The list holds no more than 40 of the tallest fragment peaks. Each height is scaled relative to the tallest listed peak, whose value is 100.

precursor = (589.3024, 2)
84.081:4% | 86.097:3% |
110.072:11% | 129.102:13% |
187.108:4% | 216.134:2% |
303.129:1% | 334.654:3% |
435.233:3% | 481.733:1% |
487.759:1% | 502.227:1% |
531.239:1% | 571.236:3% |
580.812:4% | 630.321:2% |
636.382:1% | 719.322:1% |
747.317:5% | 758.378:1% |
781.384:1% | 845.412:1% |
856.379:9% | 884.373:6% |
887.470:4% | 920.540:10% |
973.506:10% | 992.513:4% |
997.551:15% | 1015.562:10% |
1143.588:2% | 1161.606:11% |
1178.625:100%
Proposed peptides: {"TERDKQSKW": "90%"}
Chemical formula: C50H80N16O17
Calculated monoisotopic mass: 1176.5887 Da
Intensity explained: 8%
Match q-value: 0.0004
Precursor neutral mass: 1176.590 Da
Order not fixed by the main ion series: T1-D4
Ions assigned:
m/z 502.227: b4
m/z 630.321: b5
m/z 758.378: b6
m/z 845.412: b7
m/z 973.506: b8
m/z 84.081: immonium K-NH3

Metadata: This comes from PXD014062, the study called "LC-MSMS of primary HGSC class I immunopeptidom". The biological material was derived from Homo sapiens. Sample conditions: material: ovarian tumor tissue; clinical group: high-grade serous ovarian carcinoma; extract: MHC class I immunoprecipitated peptides (W6/32). No protease step here; the peptides were measured undigested. The spectra were recorded on Q Exactive HF.